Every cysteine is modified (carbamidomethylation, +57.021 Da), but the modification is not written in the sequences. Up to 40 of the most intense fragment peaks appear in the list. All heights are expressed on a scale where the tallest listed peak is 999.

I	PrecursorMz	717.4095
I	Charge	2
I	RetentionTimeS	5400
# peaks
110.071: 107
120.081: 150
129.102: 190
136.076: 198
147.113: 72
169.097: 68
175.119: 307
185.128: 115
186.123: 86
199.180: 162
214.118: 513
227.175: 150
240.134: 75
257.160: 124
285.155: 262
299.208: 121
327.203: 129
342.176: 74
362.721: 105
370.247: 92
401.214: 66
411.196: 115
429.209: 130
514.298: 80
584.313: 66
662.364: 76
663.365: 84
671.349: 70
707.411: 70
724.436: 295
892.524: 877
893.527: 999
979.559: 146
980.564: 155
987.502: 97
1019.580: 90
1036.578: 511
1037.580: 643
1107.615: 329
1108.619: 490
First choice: GGVIAGSPAPPELIR
Match probability: 0.99
Mods: none | Formula: C64H108N18O19 | Monoisotopic mass: 1432.8038 Da | Precursor error: +0.4 ppm | Intensity explained: 61% | Bonds covered: 7 of 14 | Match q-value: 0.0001 | Species: Mus musculus | Observed mass: 1432.804 Da
Annotated peaks:
m/z 175.119: y1
m/z 186.123: a3
m/z 214.118: b3
m/z 299.208: a4
m/z 327.203: b4
m/z 707.411: y6-NH3
m/z 724.436: y6
m/z 892.524: y8
m/z 893.527: y8 isotope
m/z 979.559: y9
m/z 980.564: y9 isotope
m/z 1036.578: y10
m/z 1037.580: y10 isotope
m/z 1107.615: y11

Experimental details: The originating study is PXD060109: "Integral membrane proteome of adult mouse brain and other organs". The analysed material came from Mus musculus. Digested with trypsin.